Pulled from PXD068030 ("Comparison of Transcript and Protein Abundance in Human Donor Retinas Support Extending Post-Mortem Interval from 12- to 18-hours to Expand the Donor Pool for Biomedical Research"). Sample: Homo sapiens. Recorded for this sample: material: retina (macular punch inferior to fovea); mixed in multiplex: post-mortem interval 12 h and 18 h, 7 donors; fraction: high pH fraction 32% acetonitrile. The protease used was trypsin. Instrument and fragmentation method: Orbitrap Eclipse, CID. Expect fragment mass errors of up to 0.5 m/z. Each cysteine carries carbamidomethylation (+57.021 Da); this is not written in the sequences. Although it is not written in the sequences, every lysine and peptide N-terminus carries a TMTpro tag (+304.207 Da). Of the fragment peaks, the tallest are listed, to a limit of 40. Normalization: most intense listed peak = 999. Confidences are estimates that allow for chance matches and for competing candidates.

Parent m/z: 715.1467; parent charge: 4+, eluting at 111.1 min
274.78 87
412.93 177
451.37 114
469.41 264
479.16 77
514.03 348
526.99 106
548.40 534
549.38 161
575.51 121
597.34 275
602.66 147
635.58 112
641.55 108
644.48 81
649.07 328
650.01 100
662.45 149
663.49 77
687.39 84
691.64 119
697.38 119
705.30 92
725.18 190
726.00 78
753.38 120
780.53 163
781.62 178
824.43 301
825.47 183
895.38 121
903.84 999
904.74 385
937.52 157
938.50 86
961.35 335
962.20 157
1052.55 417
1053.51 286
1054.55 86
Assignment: EGFDALDPFIPILVSNYNPK
Est. probability: 99%
Mods: only the fixed ones | Chemical formula: C122[13C]14H207N25[15N]4O37 | Error: +0.6 ppm | Explained intensity: 70% | Backbone bonds with an ion: 12 of 19 | Observed mass: 2856.558 Da | Order taken from the database: E1-D4, P11-V14, S15-N16
Fragment assignments: 451.37 y1+ +K; 548.40 y2+ +P; 274.78 y2++; 662.45 y3+ +N; 825.47 y4+ +Y; 514.03 y6++ +SN; 725.18 y10++; 781.62 y11++ +I; 903.84 y13++ +PF; 961.35 y14++ +D; 753.38 b4+; 824.43 b5+ +A; 937.52 b6+ +L; 469.41 b6++; 1052.55 b7+ +D; 575.51 b8++ +P; 649.07 b9++ +F; 705.30 b10++ +I; 644.48 y3-H2O+; 549.38 y2+ 13C; 663.49 y3+ 13C; 938.50 b6+ 13C; 1053.51 b7+ 13C